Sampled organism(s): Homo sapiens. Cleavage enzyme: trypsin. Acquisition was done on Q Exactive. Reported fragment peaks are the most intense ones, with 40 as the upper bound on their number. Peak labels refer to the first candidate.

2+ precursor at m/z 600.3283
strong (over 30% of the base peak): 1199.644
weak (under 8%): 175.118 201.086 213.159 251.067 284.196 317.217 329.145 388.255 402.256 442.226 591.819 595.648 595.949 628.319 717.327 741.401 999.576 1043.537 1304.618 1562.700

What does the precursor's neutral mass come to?
The value is 1198.642 Da, the product of (m/z − 1.00728) and 2.

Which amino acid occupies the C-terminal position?
The residue is arginine (R).

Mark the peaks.
175.118: y1+
402.256: y3+
999.576: y8+
201.086: b2+
329.145: b3+
442.226: b4+
628.319: y5-NH3+
741.401: y6-NH3+
591.819: p-NH3++
1199.644: p+

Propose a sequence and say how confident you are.
AEQLLQDARR [0.99]

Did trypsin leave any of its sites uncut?
1, namely after R9.

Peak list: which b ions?
b2, b3 and b4.

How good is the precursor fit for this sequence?
The computed m/z is 600.3282; the error is therefore +0.2 ppm.